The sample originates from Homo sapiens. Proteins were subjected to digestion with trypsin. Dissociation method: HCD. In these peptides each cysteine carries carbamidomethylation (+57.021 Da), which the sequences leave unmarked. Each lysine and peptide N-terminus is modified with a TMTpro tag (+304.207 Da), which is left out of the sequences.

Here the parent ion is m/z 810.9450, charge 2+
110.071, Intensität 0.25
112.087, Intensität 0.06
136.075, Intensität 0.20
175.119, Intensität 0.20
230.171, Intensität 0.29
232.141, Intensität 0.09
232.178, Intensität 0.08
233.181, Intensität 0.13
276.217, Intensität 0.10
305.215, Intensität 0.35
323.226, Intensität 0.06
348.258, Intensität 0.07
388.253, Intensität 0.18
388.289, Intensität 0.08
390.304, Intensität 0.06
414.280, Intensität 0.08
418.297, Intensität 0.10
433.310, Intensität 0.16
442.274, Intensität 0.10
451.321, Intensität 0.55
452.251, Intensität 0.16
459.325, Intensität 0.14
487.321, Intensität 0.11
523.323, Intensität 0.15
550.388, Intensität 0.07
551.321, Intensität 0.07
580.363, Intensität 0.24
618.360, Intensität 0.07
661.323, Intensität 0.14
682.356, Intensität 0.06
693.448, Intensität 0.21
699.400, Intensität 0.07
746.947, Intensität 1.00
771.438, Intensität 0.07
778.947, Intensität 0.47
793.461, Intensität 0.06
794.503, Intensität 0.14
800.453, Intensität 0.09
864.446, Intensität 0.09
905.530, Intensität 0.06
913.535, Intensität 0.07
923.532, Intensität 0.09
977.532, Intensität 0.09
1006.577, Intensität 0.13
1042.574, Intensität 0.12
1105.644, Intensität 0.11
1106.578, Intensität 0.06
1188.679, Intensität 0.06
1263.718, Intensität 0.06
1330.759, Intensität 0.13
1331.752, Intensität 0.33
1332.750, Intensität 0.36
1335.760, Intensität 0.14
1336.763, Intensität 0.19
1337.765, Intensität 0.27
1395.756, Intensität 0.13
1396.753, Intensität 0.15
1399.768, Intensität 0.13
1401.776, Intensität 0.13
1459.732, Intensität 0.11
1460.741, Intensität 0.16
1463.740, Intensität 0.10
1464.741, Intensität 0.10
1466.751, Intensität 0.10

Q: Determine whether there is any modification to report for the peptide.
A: Yes, the peptide is modified: oxidation on M1 and oxidation on M3.

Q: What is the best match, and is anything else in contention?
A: M(ox)VM(ox)ETIEK
ID confidence: 99%

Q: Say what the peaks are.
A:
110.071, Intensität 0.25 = ?
112.087, Intensität 0.06 = ?
136.075, Intensität 0.20 = ?
175.119, Intensität 0.20 = ?
230.171, Intensität 0.29 = ?
232.141, Intensität 0.09 = ?
232.178, Intensität 0.08 = ?
233.181, Intensität 0.13 = ?
276.217, Intensität 0.10 = ?
305.215, Intensität 0.35 = whole tag
323.226, Intensität 0.06 = ?
348.258, Intensität 0.07 = ?
388.253, Intensität 0.18 = ?
388.289, Intensität 0.08 = ?
390.304, Intensität 0.06 = ?
414.280, Intensität 0.08 = ?
418.297, Intensität 0.10 = ?
433.310, Intensität 0.16 = y1-18
442.274, Intensität 0.10 = ?
451.321, Intensität 0.55 = y1
452.251, Intensität 0.16 = b1
459.325, Intensität 0.14 = ?
487.321, Intensität 0.11 = b2-64
523.323, Intensität 0.15 = a2
550.388, Intensität 0.07 = ?
551.321, Intensität 0.07 = b2
580.363, Intensität 0.24 = y2
618.360, Intensität 0.07 = ?
661.323, Intensität 0.14 = ?
682.356, Intensität 0.06 = ?
693.448, Intensität 0.21 = y3
699.400, Intensität 0.07 = ?
746.947, Intensität 1.00 = ?
771.438, Intensität 0.07 = ?
778.947, Intensität 0.47 = prec-64^2
793.461, Intensität 0.06 = ?
794.503, Intensität 0.14 = y4
800.453, Intensität 0.09 = ?
864.446, Intensität 0.09 = b5-64
905.530, Intensität 0.06 = y5-18
913.535, Intensität 0.07 = ?
923.532, Intensität 0.09 = y5
977.532, Intensität 0.09 = b6-64
1006.577, Intensität 0.13 = y6-64
1042.574, Intensität 0.12 = ?
1105.644, Intensität 0.11 = y7-64
1106.578, Intensität 0.06 = b7-64
1188.679, Intensität 0.06 = ?
1263.718, Intensität 0.06 = ?
1330.759, Intensität 0.13 = ?
1331.752, Intensität 0.33 = ?
1332.750, Intensität 0.36 = ?
1335.760, Intensität 0.14 = ?
1336.763, Intensität 0.19 = ?
1337.765, Intensität 0.27 = ?
1395.756, Intensität 0.13 = ?
1396.753, Intensität 0.15 = ?
1399.768, Intensität 0.13 = ?
1401.776, Intensität 0.13 = ?
1459.732, Intensität 0.11 = ?
1460.741, Intensität 0.16 = ?
1463.740, Intensität 0.10 = ?
1464.741, Intensität 0.10 = ?
1466.751, Intensität 0.10 = ?

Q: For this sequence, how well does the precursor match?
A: The computed m/z is 810.9453; the error is therefore -0.3 ppm.

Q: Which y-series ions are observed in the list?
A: y1, y2, y3, y4 and y5.

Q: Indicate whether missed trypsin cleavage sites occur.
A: The peptide contains none.

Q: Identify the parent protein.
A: Splicing factor 3B subunit 1 (SF3B1, O75533), residues 867 to 874.